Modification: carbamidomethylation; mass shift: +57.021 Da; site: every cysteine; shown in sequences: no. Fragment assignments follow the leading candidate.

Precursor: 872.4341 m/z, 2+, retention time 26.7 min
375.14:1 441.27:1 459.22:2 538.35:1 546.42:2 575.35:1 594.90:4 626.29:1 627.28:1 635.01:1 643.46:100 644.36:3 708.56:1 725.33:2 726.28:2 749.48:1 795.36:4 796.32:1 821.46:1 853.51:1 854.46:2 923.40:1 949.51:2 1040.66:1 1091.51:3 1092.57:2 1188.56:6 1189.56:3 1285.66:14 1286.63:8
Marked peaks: [(575.35, "y5"), (795.36, "y7 +GY"), (1091.51, "y10 +PAQ"), (1188.56, "y11 +P"), (594.90, "y11^2+"), (1285.66, "y12 +P"), (643.46, "y12^2+"), (459.22, "b4"), (949.51, "b9"), (796.32, "y7 isotope"), (1092.57, "y10 isotope"), (1189.56, "y11 isotope"), (1286.63, "y12 isotope")]
Ranked matches:
#1 LDTEPPPAQGYSIEAR - 90%
Modified residues: none
Chemical formula: C76H118N20O27
Theoretical neutral mass: 1742.8475 Da
Precursor mass error: +3.5 ppm
Matched intensity: 85%
Neutral mass: 1742.854 Da
Residues whose order the peaks leave open: L1-E4, P7-Q9, G10-Y11, S12-R16

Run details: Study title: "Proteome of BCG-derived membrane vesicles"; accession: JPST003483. This sample is of Mycobacterium tuberculosis variant bovis BCG origin. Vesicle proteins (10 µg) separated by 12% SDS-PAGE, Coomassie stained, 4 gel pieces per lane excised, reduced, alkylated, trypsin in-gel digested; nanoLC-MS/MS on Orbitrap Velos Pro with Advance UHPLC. The sample: strain: BCG; material: membrane vesicles; extract: SDS-PAGE in-gel tryptic digest. Proteolytic enzyme: trypsin. MS used: LTQ Orbitrap Velos Pro. Low-resolution MS/MS; allow 0.5 m/z on fragment masses.